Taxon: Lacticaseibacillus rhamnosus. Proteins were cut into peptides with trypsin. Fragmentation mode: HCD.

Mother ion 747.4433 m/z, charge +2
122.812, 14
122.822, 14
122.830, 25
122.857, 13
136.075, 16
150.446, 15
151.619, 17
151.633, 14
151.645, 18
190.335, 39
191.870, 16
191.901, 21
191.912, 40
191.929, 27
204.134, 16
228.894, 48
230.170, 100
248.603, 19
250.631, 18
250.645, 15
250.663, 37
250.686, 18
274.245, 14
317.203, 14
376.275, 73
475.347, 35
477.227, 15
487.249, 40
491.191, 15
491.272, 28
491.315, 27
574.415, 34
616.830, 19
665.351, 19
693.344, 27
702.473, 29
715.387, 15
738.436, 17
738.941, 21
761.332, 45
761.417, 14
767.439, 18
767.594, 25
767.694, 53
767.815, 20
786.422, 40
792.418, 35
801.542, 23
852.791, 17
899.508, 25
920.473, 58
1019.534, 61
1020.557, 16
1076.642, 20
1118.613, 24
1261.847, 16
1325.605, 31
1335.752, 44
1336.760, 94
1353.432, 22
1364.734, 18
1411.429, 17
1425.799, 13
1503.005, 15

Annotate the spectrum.
376.275	y1
475.347	y2
574.415	y3
702.473	y4
801.542	y5
1076.642	y8
317.203	b1
693.344	b5
792.418	b6
920.473	b7
1019.534	b8
1118.613	b9
665.351	a5
738.436	precursor-H2O^2
230.170	cleaved tag
738.941	precursor-H2O^2 13C

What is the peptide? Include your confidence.
[TMT6plex]-STSGMVQVVK[TMT6plex] [0.99]